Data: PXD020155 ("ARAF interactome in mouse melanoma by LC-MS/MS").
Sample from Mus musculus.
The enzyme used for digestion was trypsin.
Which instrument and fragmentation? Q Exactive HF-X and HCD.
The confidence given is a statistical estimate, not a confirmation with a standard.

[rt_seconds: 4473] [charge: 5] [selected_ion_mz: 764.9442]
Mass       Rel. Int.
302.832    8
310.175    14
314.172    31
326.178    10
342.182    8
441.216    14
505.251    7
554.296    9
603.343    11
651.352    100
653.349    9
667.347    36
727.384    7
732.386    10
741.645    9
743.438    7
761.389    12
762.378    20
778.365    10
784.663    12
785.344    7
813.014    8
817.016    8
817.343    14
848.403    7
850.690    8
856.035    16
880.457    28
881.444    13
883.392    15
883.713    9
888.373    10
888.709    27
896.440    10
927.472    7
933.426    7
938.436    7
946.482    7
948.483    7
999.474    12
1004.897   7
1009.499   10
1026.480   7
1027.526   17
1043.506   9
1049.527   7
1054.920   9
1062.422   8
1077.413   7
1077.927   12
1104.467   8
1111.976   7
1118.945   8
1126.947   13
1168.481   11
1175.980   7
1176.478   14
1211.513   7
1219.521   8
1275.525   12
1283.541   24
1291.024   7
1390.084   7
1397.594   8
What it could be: {"DVVVDLVC(+305.07)YRRNGHNEM(+15.99)DEPMFTQPLMYK": "25%", "DVVVDLVC(+305.07)YRRNGHNEMDEPM(+15.99)FTQPLMYK": "5%"}
Same sequence; the site is what is uncertain.
Ion assignments, assuming the first:
651.35	y5+
314.17	b3+
880.46	y7+
1283.54	b19++
762.38	y6-NH3+
1027.53	y8+
856.04	b19+++
310.18	y2+
441.22	y3+
1009.50	y8-H2O+
326.18	y5++
888.37	y14++
554.30	y4+
813.01	b18+++
1397.59	b21++
342.18	internal PLM
785.34	y19+++